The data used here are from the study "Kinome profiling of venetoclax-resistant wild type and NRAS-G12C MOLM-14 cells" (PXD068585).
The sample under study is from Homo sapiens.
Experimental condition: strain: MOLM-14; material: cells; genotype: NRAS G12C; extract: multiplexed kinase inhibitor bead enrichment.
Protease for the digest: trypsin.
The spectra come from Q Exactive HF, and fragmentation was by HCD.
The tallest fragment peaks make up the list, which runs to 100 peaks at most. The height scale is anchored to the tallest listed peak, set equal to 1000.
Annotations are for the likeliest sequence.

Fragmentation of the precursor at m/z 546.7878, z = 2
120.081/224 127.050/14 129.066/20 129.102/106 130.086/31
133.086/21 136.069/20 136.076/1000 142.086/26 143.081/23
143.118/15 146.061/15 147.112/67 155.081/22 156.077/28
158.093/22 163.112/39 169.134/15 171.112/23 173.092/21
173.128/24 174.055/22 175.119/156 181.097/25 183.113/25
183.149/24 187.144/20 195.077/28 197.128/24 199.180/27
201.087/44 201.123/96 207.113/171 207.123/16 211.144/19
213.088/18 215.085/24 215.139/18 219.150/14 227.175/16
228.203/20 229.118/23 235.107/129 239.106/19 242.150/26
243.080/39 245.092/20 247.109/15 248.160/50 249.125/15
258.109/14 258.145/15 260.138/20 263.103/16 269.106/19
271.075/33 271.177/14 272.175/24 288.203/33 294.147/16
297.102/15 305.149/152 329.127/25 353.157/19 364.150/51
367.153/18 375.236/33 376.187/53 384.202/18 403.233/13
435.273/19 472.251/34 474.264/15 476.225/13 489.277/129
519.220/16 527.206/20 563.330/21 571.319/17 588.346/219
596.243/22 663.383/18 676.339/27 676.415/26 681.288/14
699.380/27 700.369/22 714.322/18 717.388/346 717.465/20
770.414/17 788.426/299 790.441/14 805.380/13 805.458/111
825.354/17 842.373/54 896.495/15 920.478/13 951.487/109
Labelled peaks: y1 +R at 175.119 | y2 +L at 288.203 | y3 +S at 375.236 | y4 +N at 489.277 | y5 +V at 588.346 | y6 +E at 717.388 | y7 +A at 788.426 | y8 +Y at 951.487 | b1 +(ac)-V at 142.086 | b2 +Y at 305.149 | b3 +A at 376.187 | y1-NH3 at 158.093 | y2-NH3 at 271.177 | y4-NH3 at 472.251 | y5-NH3 at 571.319 | y6-H2O at 699.380 | y7-H2O at 770.414 | int. AE-CO at 173.092 | int. SL-CO at 173.128 | int. SL-H2O at 183.113 | int. AE at 201.087 | int. SL at 201.123 | int. YA-CO at 207.113 | int. EV at 229.118 | int. YA at 235.107 | int. YAE at 364.150 | Imm-Y at 136.076
Sequence: (ac)-VYAEVNSLR
Conf.: fairly confident, 85%
Other possibilities: -
Modifications: acetylation on the N-terminus | Intensity explained: 63% | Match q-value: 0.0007 | From protein: Casein kinase II subunit alpha' (CSNK2A2, P19784) | Residues: 12-20 | Organism: Homo sapiens | Observed mass: 1091.561 Da